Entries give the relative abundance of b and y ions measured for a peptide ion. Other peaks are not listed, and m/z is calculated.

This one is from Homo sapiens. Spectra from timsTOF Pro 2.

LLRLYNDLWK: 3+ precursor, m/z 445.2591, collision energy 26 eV
333.192	69 "y2"
383.277	78 "b3"
446.276	69 "y3"
496.361	68 "b4"
554.301	100 "y8++"
561.303	63 "y4"
610.843	85 "y9++"
659.424	62 "b5"
675.346	37 "y5"
773.467	23 "b6"
838.409	38 "y6"
888.494	46 "b7"
951.493	40 "y7"
1001.578	28 "b8"

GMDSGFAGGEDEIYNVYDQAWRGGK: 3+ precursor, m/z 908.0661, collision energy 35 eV
189.069	40 "b2"
304.096	48 "b3"
391.128	20 "b4"
417.257	42 "y4"
448.150	32 "b5"
590.299	39 "y10++"
595.218	33 "b6"
666.255	38 "b7"
723.277	34 "b8"
728.852	67 "y12++"
780.298	21 "b9"
802.432	30 "y7"
907.429	13 "y15++"
917.459	51 "y8"
971.950	40 "y16++"
1000.461	21 "y17++"
1028.972	100 "y18++"
1064.490	27 "y19++"
1080.522	19 "y9"
1138.024	26 "y20++"
1153.410	13 "b12"
1166.535	47 "y21++"
1210.051	20 "y22++"
1266.494	15 "b13"
1267.565	29 "y23++"
1293.633	25 "y11"

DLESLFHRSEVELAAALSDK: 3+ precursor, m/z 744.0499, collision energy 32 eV
349.172	60 "y3"
445.193	48 "b4"
462.256	57 "y4"
499.756	13 "b8++"
533.293	42 "y5"
543.272	65 "b9++"
558.277	24 "b5"
604.330	51 "y6"
607.794	100 "b10++"
657.328	79 "b11++"
675.367	32 "y7"
694.873	36 "y13++"
721.849	37 "b12++"
763.402	45 "y14++"
788.451	27 "y8"
813.910	39 "b14++"
836.936	73 "y15++"
842.404	23 "b7"
849.428	54 "b15++"
893.478	48 "y16++"
917.494	24 "y9"
936.994	32 "y17++"
941.489	53 "b17++"
985.005	33 "b18++"
998.505	15 "b8"
1001.516	26 "y18++"
1042.518	44 "b19++"
1214.580	31 "b10"
1232.637	53 "y12"
1555.775	27 "b13"

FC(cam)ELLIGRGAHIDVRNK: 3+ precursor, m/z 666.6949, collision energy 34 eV
308.106	45 "b2"
437.149	37 "b3"
441.251	60 "y7++"
495.266	53 "b8++"
505.281	70 "y9++"
516.325	37 "y4"
550.233	50 "b4"
559.295	40 "b10++"
611.842	40 "y11++"
627.824	33 "b11++"
631.352	43 "y5"
663.317	23 "b5"
668.384	37 "y12++"
684.366	42 "b12++"
724.926	100 "y13++"
741.880	39 "b13++"
776.401	33 "b6"
781.468	74 "y14++"
845.989	68 "y15++"
881.495	23 "y7"
926.005	36 "y16++"
926.486	51 "b16++"
1009.554	48 "y9"
1117.582	17 "b10"

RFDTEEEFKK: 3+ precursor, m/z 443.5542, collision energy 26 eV
275.208	23 "y2"
276.163	8 "y4++"
304.177	42 "b2"
419.204	100 "b3"
422.276	32 "y3"
455.729	22 "y7++"
520.251	65 "b4"
551.319	40 "y4"
591.775	33 "b9++"
649.294	52 "b5"
680.361	38 "y5"
778.337	28 "b6"
809.404	14 "y6"
907.379	17 "b7"
910.452	14 "y7"
1054.448	16 "b8"

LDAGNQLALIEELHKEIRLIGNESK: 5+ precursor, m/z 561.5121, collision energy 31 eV
229.118	58 "b2"
357.177	41 "b4"
471.220	18 "b5"
477.230	5 "y4"
515.306	48 "y9++"
534.252	27 "y5"
579.828	59 "y10++"
599.278	82 "b6"
643.875	68 "y11++"
647.336	43 "y6"
712.362	43 "b7"
712.404	21 "y12++"
783.400	32 "b8"
823.449	42 "b15++"
833.468	35 "y14++"
896.484	16 "b9"
897.989	100 "y15++"
916.521	84 "y8"
954.531	59 "y16++"
1011.073	49 "y17++"
1029.605	26 "y9"
1046.592	42 "y18++"
1158.648	31 "y10"
1286.743	6 "y11"

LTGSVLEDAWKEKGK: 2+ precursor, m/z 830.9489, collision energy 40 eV
332.229	32 "y3"
359.193	46 "b4"
461.272	57 "y4"
571.345	100 "b6"
589.367	77 "y5"
775.446	60 "y6"
815.415	69 "b8"
846.483	71 "y7"
961.510	21 "y8"
1090.553	78 "y9"
1203.637	65 "y10"
1329.668	84 "b12"

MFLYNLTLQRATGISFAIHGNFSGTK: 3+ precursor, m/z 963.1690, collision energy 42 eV
392.200	43 "b3"
392.214	35 "y4"
424.206	45 "y8++"
516.267	24 "y10++"
539.282	7 "y5"
555.264	32 "b4"
633.317	55 "y12++"
669.307	20 "b5"
710.347	10 "y7"
726.887	41 "b12++"
847.406	30 "y8"
855.456	44 "b15++"
882.463	35 "y17++"
960.490	16 "y9"
964.509	100 "b17++"
1031.527	23 "y10"
1053.558	43 "y20++"
1167.122	5 "y22++"
1175.112	28 "b21++"
1248.646	37 "b22++"
1305.195	16 "y24++"

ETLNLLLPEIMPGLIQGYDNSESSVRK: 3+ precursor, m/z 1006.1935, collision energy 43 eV
231.098	55 "b2"
344.182	59 "b3"
453.736	51 "y8++"
458.225	13 "b4"
571.309	62 "b5"
684.393	100 "b6"
797.477	54 "b7"
875.442	61 "y16++"
894.529	23 "b8"
997.504	62 "y18++"
1062.026	61 "y19++"
1110.552	88 "y20++"
1167.094	78 "y21++"
1223.636	80 "y22++"
1267.697	15 "b11"

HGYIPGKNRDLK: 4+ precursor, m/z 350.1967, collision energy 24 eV
260.197	45 "y2"
323.188	46 "y5++"
358.151	91 "b3"
387.235	59 "y6++"
415.746	41 "y7++"
464.272	100 "y8++"
471.235	44 "b4"
645.368	59 "y5"
773.463	39 "y6"
830.484	37 "y7"

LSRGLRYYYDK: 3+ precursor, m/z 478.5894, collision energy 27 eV
262.140	22 "y2"
342.219	22 "b6++"
414.246	13 "b4"
423.751	18 "b7++"
505.283	22 "b8++"
527.330	14 "b5"
539.272	25 "y8++"
586.814	2 "b9++"
588.266	25 "y4"
644.328	100 "b10++"
660.838	16 "y10++"
683.431	19 "b6"
751.330	16 "y5"
846.494	15 "b7"
1172.621	5 "b9"

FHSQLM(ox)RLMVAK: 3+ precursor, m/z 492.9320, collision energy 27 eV
285.135	35 "b2"
317.218	78 "y3"
448.259	28 "y4"
458.727	36 "b7++"
553.315	98 "y9++"
561.343	24 "y5"
580.789	66 "b9++"
596.831	100 "y10++"
613.309	58 "b5"
630.323	68 "b10++"
665.360	66 "y11++"
665.842	64 "b11++"
977.563	58 "y8"

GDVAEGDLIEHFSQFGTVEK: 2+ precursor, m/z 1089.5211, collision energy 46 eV
272.124	44 "b3"
276.155	42 "y2"
343.161	37 "b4"
375.224	73 "y3"
472.204	80 "b5"
476.271	43 "y4"
529.225	30 "b6"
533.293	100 "y5"
644.252	67 "b7"
680.361	41 "y6"
757.336	38 "b8"
808.420	29 "y7"
870.420	55 "b9"
895.452	45 "y8"
999.463	23 "b10"
1042.520	33 "y9"
1136.522	21 "b11"
1179.579	26 "y10"
1283.590	26 "b12"
1308.622	60 "y11"
1370.622	32 "b13"
1421.706	19 "y12"
1498.681	54 "b14"
1534.790	59 "y13"
1645.749	13 "b15"

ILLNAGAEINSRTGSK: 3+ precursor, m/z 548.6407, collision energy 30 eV
227.175	37 "b2"
496.262	39 "y9++"
548.315	11 "y5"
560.291	100 "y11++"
595.810	66 "y12++"
635.347	32 "y6"
652.831	74 "y13++"
653.398	28 "b7"
709.373	63 "y14++"
749.390	61 "y7"
749.405	37 "b15++"
765.915	53 "y15++"
862.474	24 "y8"
991.517	44 "y9"
1062.554	10 "y10"
1119.575	25 "y11"